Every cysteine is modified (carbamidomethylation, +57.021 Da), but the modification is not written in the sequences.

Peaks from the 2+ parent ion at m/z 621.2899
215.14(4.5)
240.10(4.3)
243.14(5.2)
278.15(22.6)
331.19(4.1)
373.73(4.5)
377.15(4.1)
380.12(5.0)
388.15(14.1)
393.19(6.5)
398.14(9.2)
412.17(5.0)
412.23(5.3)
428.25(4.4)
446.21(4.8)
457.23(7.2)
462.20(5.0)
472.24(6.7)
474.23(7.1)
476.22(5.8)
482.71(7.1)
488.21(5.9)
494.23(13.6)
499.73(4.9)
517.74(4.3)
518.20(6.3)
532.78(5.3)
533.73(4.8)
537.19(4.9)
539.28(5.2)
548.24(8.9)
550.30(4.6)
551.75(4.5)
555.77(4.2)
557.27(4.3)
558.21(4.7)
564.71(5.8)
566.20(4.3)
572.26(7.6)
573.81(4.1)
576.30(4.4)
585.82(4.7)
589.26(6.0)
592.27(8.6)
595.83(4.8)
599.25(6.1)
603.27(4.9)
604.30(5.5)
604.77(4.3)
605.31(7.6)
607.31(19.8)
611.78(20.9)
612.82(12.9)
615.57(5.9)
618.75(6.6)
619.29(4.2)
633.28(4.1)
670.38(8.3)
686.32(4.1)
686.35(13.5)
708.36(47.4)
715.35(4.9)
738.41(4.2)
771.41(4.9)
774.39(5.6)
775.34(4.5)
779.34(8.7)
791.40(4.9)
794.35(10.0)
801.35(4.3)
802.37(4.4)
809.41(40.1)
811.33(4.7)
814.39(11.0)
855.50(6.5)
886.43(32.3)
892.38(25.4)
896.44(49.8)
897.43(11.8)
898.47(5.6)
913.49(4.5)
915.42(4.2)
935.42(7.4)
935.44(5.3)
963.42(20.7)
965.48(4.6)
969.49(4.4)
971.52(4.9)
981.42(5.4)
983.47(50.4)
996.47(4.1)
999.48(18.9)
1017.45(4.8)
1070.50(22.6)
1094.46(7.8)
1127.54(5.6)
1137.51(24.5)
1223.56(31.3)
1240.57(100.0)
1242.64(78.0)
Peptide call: NGSSSTTITDMK
Match probability: 0.99
Not ruled out: nothing close
Molecular formula: C48H84N14O22S | Precursor mass error: +3.8 ppm | Intensity explained: 26% | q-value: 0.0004 | Neutral mass: 1240.565 Da
Interpreted peaks:
* 278.15 = y2+
* 393.19 = y3+
* 476.22 = y4-H2O+
* 494.23 = y4+
* 607.31 = y5+
* 708.36 = y6+
* 791.40 = y7-H2O+
* 809.41 = y7+
* 896.44 = y8+
* 983.47 = y9+
* 1070.50 = y10+

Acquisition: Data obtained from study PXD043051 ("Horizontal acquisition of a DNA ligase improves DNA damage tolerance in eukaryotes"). The specimen is from Adineta vaga. Experimental condition: material: whole animal soluble protein extract. Enzyme used for proteolysis: trypsin. Data acquired on timsTOF Pro.